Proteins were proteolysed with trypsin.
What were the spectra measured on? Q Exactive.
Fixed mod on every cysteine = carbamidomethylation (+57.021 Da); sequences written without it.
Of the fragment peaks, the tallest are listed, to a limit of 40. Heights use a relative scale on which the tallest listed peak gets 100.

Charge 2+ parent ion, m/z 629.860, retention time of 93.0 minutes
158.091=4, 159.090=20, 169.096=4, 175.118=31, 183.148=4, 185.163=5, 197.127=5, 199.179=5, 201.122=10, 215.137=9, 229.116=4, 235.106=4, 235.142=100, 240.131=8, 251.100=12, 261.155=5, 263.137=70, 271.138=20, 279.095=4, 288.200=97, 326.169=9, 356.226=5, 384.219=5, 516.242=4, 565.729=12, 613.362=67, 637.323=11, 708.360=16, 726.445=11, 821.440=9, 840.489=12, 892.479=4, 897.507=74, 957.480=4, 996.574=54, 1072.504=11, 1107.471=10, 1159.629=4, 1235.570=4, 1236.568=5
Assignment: VYVGNLPLDIR [confident, 99%]
Modifications: none
Formula: C58H95N15O16
Theoretical neutral mass: 1257.7081 Da
Bond coverage: 8 of 10
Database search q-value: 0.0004
Fragment annotation: {"175.118": "y1", "288.200": "y2", "613.362": "y5", "726.445": "y6", "840.489": "y7", "897.507": "y8", "996.574": "y9", "1159.629": "y10", "263.137": "b2", "158.091": "y1-NH3", "516.242": "b5-NH3", "235.142": "a2", "201.122": "LD-CO internal", "229.116": "LD internal", "271.138": "VGN internal", "326.169": "PLD internal", "384.219": "VGNL internal"}